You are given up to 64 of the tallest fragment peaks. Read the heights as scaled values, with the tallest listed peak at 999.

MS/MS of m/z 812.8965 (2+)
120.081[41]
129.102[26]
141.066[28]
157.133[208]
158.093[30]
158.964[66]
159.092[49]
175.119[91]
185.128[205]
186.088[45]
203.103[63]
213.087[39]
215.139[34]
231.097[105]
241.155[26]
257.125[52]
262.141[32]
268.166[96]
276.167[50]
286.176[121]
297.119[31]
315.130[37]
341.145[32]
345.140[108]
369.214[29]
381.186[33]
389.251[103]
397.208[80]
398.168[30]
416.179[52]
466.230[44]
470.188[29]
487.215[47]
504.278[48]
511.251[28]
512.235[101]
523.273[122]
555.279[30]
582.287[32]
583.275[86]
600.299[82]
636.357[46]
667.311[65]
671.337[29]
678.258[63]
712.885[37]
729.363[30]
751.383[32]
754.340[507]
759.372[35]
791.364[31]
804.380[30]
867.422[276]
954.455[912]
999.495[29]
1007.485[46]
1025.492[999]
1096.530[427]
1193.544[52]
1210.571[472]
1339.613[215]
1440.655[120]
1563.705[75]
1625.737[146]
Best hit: ALTENAASLSM(diox)DLTR
Confidence: strong
Mods: dioxidation on M11
Error: +0.6 ppm
Backbone bonds with an ion: 13 of 14
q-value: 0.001
From protein: A-type ATP synthase subunit I (atpI, A0A060HN12)
Organism: Nitrososphaera viennensis
Neutral mass: 1623.778 Da
Labelled peaks:
120.081[41] <?>
129.102[26] <?>
141.066[28] <?>
157.133[208] <a2>
158.093[30] <y1-17>
158.964[66] <?>
159.092[49] <?>
175.119[91] <y1>
185.128[205] <b2>
186.088[45] <internal NA>
203.103[63] <internal TE-28>
213.087[39] <internal TE-18>
215.139[34] <internal LT>
231.097[105] <internal TE>
241.155[26] <?>
257.125[52] <internal NAA>
262.141[32] <?>
268.166[96] <b3-18>
276.167[50] <y2>
286.176[121] <b3>
297.119[31] <internal ENA-18>
315.130[37] <internal ENA>
341.145[32] <?>
345.140[108] <internal TEN>
369.214[29] <?>
381.186[33] <?>
389.251[103] <y3>
397.208[80] <b4-18>
398.168[30] <?>
416.179[52] <internal TENA>
466.230[44] <?>
470.188[29] <?>
487.215[47] <?>
504.278[48] <y4>
511.251[28] <b5-18>
512.235[101] <b5-17>
523.273[122] <?>
555.279[30] <?>
582.287[32] <b6-18>
583.275[86] <b6-17>
600.299[82] <b6>
636.357[46] <?>
667.311[65] <y5>
671.337[29] <b7>
678.258[63] <?>
712.885[37] <?>
729.363[30] <?>
751.383[32] <?>
754.340[507] <y6>
759.372[35] <?>
791.364[31] <?>
804.380[30] <p-17^2+>
867.422[276] <y7>
954.455[912] <y8>
999.495[29] <?>
1007.485[46] <y9-18>
1025.492[999] <y9>
1096.530[427] <y10>
1193.544[52] <y11-17>
1210.571[472] <y11>
1339.613[215] <y12>
1440.655[120] <y13>
1563.705[75] <?>
1625.737[146] <?>

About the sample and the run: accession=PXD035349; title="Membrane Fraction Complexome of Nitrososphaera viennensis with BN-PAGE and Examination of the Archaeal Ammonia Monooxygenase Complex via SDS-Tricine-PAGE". The sample was prepared from Nitrososphaera viennensis EN76. The sample: strain: EN76; material: membrane fraction; medium: freshwater medium with ammonium chloride and pyruvate; setting: continuous bioreactor culture; extract: n-dodecyl-beta-D-maltoside solubilised membrane proteins, gel bands. Protease: trypsin. The data come from Q Exactive HF. Where isotope peaks gave a fragment's charge, it was converted to its singly charged m/z.